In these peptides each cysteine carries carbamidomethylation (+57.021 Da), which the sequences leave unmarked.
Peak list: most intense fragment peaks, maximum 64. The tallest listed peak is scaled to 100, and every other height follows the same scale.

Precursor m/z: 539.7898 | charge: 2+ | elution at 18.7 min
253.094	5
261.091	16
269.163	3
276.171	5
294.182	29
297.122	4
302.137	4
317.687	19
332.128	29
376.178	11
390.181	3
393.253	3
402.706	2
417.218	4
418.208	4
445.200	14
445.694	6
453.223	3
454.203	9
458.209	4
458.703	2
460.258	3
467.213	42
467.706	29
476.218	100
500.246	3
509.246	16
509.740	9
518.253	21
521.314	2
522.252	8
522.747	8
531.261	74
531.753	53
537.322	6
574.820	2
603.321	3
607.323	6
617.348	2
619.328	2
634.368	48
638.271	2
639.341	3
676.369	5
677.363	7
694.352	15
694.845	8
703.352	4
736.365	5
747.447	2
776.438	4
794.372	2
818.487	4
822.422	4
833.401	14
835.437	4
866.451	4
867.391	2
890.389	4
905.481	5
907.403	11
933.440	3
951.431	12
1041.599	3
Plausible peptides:
#1 MEAIPPAPPR (90%)
Mods: none
Molecular formula: C48H79N13O13S
Theoretical neutral mass: 1077.5641 Da
Precursor error: +0.9 ppm
Share of listed intensity explained: 17%
Bonds covered: 4 of 9
Protein: Response regulator (MXAN_4232, Q1D4L6)
Precursor neutral mass: 1077.565 Da
Order not fixed by the main ion series: M1-E2, P6-R10
Annotation: [(634.37, "y6"), (332.13, "b3"), (317.69, "y6²⁺"), (261.09, "b2"), (537.32, "y5"), (818.49, "y8"), (269.16, "y5²⁺"), (617.35, "y6-NH3"), (747.45, "y7")]

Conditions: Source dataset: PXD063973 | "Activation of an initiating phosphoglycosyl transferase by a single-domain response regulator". The sample comes from Myxococcus xanthus DK 1622. The sample: strain: DK1622 background; material: cells. The protease used was trypsin. The fragmentation method was HCD, and the measurements were made on Orbitrap Exploris 480.